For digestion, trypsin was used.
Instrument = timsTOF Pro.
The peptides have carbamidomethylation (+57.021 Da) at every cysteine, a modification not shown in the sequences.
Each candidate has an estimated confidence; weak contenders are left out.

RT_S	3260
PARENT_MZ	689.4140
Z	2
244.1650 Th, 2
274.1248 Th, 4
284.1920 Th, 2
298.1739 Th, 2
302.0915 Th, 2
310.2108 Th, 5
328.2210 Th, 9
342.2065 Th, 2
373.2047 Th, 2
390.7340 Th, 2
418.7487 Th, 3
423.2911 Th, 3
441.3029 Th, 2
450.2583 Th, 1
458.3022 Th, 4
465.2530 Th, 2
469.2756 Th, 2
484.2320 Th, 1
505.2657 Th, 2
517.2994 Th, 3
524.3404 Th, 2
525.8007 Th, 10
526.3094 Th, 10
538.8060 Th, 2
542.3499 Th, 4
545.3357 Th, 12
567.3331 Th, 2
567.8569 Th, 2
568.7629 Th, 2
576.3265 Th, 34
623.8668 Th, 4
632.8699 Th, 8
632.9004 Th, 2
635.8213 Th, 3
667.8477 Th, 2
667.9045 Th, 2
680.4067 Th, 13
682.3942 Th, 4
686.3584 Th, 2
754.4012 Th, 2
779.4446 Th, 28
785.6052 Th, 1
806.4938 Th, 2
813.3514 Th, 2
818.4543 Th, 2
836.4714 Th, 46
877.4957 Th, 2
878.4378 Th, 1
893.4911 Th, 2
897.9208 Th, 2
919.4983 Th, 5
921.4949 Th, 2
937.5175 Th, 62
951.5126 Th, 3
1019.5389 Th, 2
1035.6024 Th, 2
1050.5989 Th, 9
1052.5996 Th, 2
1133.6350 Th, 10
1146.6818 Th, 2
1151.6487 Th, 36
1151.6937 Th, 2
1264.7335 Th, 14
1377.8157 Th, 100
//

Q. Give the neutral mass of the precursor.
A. 1376.813 Da, which is the difference m/z − 1.00728 multiplied by 2.

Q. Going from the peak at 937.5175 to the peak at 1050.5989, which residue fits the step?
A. The two peaks differ by 113.0814; this matches leucine or isoleucine (L/I), residue mass 113.0841.

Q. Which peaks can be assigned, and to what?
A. 458.30 -> y4, 545.34 -> y5, 682.39 -> y6, 779.44 -> y7, 836.47 -> y8, 937.52 -> y9, 1050.60 -> y10, 525.80 -> y10^2, 1151.65 -> y11, 576.33 -> y11^2, 1264.73 -> y12, 632.87 -> y12^2, 328.22 -> b3, 441.30 -> b4, 542.35 -> b5, 517.30 -> b10^2, 1146.68 -> b11, 818.45 -> y8-H2O, 919.50 -> y9-H2O, 1133.64 -> y11-H2O, 623.87 -> y12-H2O^2, 310.21 -> b3-H2O, 423.29 -> b4-H2O, 524.34 -> b5-H2O, 680.41 -> p-H2O^2, 1377.82 -> p, 373.20 -> internal-TLTG

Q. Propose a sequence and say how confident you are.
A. IITLTGPHSIIGR
Match confidence: confident, 98%
Other candidates: n/a

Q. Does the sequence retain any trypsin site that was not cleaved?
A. Count: 0.

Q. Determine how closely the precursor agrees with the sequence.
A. theoretical_mz=689.4143; error=-0.4 ppm.

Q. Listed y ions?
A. y4, y5, y6, y7, y8, y9, y10, y11 and y12.